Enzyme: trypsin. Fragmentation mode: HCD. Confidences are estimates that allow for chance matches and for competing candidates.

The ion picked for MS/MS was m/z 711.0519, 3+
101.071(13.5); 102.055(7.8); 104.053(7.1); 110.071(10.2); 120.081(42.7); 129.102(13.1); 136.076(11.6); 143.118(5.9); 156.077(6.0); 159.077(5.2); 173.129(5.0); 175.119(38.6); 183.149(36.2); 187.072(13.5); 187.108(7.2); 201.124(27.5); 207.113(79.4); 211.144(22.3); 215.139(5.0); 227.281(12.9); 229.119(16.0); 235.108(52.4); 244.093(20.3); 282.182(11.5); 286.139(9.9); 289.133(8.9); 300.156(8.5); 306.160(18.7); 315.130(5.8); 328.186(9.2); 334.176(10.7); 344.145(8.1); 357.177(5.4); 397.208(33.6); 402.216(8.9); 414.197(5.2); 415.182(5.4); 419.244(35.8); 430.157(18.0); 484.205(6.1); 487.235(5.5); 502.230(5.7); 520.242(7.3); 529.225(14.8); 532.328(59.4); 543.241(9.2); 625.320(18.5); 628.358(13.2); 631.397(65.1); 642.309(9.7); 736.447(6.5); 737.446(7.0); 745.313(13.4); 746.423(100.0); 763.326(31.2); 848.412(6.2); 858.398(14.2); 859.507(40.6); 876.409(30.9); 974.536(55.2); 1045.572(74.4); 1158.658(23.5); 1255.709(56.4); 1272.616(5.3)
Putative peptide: SFVGEQDLPLADLDVILMR (weak, 45%); else SFVGEQDLPLADLDVLLMR (weak, 45%)
The sequence fits with Ile and with Leu.
Measured neutral mass: 2130.134 Da
Annotated peaks (best match):
101.071(13.5) [Q immonium]; 102.055(7.8) [E immonium]; 104.053(7.1) [M immonium]; 110.071(10.2) [unassigned]; 120.081(42.7) [F immonium]; 129.102(13.1) [unassigned]; 136.076(11.6) [unassigned]; 143.118(5.9) [unassigned]; 156.077(6.0) [unassigned]; 159.077(5.2) [int(GE-CO)]; 173.129(5.0) [unassigned]; 175.119(38.6) [y1]; 183.149(36.2) [int(LP-CO)]; 187.072(13.5) [int(GE)]; 187.108(7.2) [unassigned]; 201.124(27.5) [int(DL-CO)]; 207.113(79.4) [a2]; 211.144(22.3) [int(LP)]; 215.139(5.0) [unassigned]; 227.281(12.9) [unassigned]; 229.119(16.0) [int(DL)]; 235.108(52.4) [b2]; 244.093(20.3) [int(QD)]; 282.182(11.5) [int(PLA)]; 286.139(9.9) [int(VGE)]; 289.133(8.9) [y2-NH3]; 300.156(8.5) [int(LAD)]; 306.160(18.7) [y2]; 315.130(5.8) [int(GEQ)]; 328.186(9.2) [int(LDV)]; 334.176(10.7) [b3]; 344.145(8.1) [int(DLD)]; 357.177(5.4) [int(QDL)]; 397.208(33.6) [int(PLAD)]; 402.216(8.9) [y3-NH3]; 414.197(5.2) [int(VGEQ)]; 415.182(5.4) [int(ADLD)]; 419.244(35.8) [y3]; 430.157(18.0) [int(GEQD)]; 484.205(6.1) [unassigned]; 487.235(5.5) [unassigned]; 502.230(5.7) [b5-H2O]; 520.242(7.3) [b5]; 529.225(14.8) [unassigned]; 532.328(59.4) [y4]; 543.241(9.2) [unassigned]; 625.320(18.5) [int(PLADLD)]; 628.358(13.2) [y11(2+)]; 631.397(65.1) [y5]; 642.309(9.7) [unassigned]; 736.447(6.5) [unassigned]; 737.446(7.0) [unassigned]; 745.313(13.4) [b7-H2O]; 746.423(100.0) [y6]; 763.326(31.2) [b7]; 848.412(6.2) [a8]; 858.398(14.2) [b8-H2O]; 859.507(40.6) [y7]; 876.409(30.9) [b8]; 974.536(55.2) [y8]; 1045.572(74.4) [y9]; 1158.658(23.5) [y10]; 1255.709(56.4) [y11]; 1272.616(5.3) [b12]